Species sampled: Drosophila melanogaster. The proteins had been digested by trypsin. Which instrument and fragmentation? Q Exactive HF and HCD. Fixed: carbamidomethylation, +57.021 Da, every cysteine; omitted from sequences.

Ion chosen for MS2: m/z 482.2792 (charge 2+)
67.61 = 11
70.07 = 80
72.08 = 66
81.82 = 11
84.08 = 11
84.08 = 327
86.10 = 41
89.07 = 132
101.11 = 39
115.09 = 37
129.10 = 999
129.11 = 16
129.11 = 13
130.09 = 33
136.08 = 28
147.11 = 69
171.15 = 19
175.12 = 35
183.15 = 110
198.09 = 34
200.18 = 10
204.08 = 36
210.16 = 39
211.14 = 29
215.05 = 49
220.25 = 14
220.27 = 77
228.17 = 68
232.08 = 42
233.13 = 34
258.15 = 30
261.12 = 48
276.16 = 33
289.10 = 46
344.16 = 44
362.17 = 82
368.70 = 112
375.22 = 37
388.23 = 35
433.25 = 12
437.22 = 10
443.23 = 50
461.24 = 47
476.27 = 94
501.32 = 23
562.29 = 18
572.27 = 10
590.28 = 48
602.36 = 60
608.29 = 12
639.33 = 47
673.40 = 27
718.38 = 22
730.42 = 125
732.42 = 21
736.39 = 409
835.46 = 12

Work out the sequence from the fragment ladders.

The precursor m/z of 482.2792 at charge 2+ translates to a neutral mass of 962.544 Da.

y ladder from the C-terminus, baseline water + proton = 19.018:
y1 147.11: +128.09 = K
y2 276.16: +129.05 = E
y3 375.22: +99.06 = V
y4 476.27: +101.05 = T
y5 639.33: +163.06 = Y
y6 736.39: +97.06 = P
y7 835.46: +99.07 = V
Going from the last y ion to the whole peptide (MH+): 128.09 = K

Matched to KVPYTVEK, 962.544 Da calc.

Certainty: 99%
Identified fragments: 147.11 [y1]; 276.16 [y2]; 375.22 [y3]; 476.27 [y4]; 639.33 [y5]; 736.39 [y6]; 368.70 [y6 2+]; 835.46 [y7]; 228.17 [b2]; 129.10 [y1-H2O]; 130.09 [y1-NH3]; 258.15 [y2-H2O]; 718.38 [y6-H2O]; 210.16 [b2-H2O]; 211.14 [b2-NH3]; 101.11 [a1]; 200.18 [a2]; 344.16 [internal PYT-H2O]; 362.17 [internal PYT]; 461.24 [internal VPYT]; 590.28 [internal PYTVE]; 70.07 [imm. P]; 72.08 [imm. V]; 84.08 [imm. K-NH3]; 136.08 [imm. Y]